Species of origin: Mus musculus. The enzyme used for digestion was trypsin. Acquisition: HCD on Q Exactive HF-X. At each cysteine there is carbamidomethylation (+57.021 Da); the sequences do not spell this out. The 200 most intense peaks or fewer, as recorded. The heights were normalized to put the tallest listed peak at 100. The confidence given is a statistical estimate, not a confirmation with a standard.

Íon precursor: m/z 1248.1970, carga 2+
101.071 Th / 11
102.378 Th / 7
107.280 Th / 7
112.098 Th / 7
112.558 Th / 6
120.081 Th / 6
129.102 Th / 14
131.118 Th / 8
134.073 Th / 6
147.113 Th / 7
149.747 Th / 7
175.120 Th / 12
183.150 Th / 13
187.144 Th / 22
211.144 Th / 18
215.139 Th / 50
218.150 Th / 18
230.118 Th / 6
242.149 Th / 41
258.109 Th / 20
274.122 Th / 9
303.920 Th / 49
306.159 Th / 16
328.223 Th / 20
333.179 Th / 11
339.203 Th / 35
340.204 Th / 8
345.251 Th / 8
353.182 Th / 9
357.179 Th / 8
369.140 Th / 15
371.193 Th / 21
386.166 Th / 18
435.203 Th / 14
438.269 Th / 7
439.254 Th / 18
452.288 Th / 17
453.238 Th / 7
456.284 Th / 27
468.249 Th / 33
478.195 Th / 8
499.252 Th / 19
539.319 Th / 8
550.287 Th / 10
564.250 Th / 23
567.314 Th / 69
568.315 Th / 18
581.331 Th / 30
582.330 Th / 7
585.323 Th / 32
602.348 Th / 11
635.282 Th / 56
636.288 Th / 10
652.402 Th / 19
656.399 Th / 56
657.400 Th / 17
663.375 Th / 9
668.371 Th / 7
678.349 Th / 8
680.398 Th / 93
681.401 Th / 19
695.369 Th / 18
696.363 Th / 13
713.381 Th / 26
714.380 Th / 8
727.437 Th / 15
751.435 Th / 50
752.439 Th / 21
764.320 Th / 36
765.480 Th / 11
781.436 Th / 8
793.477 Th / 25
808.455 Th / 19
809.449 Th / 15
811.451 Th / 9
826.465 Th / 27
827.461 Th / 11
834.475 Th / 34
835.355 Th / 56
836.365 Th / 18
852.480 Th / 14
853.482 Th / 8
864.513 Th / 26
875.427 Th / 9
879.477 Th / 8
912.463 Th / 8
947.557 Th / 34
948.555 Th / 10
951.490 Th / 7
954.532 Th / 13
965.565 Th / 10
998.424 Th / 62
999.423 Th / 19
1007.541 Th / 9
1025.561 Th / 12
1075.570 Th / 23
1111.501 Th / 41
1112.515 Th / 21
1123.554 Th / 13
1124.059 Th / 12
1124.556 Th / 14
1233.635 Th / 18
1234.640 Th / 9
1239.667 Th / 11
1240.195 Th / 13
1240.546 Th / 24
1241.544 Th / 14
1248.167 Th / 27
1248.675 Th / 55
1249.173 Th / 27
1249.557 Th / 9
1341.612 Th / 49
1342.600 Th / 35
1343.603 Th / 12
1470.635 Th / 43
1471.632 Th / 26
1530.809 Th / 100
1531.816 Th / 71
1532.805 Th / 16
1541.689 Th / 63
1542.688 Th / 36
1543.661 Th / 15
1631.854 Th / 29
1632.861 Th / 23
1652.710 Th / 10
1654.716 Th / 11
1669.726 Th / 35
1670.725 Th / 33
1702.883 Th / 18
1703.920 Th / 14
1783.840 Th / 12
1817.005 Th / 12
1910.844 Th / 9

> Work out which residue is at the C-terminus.
Lysine (K).

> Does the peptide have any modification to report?
No modification to report.

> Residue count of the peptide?
A total of 24 residues.

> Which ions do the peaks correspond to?
1530.809: y15+; 680.398: b6+; 1531.816: y15+ 13C; 567.314: int(PLQEV); 656.399: y6+; 339.203: int(PLQ); 947.557: b9-H2O+; 468.249: int(PLQE); 581.331: b5+; 1631.854: y16+; 864.513: b8+; 793.477: b7+; 1075.570: y10+; 1632.861: y16+ 13C; 371.193: int(LQE); 652.402: a6+; 681.401: b6+ 13C; 1702.883: y17+; 211.144: b2+; 1233.635: y12+; 218.150: y2+; 568.315: int(PLQEV) 13C; 439.254: int(PLLD); 452.288: b4+; 657.400: y6+ 13C; 727.437: y7+; 129.102: y1-H2O+; 183.150: a2+; 333.179: y3+; 101.071: imm(Q); 1239.667: precursor-NH3++; 965.565: b9+; 948.555: b9-H2O+ 13C; 663.375: b6-NH3+; 1234.640: y12+ 13C; 353.182: int(LQE-H2O); 340.204: int(PLQ) 13C; 357.179: int(QEV); 582.330: b5+ 13C; 147.113: y1+; 120.081: imm(F)

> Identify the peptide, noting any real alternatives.
IPLQEVLATPSLSASFNAPLLDAK (prob. 98%)

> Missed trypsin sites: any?
No site was missed.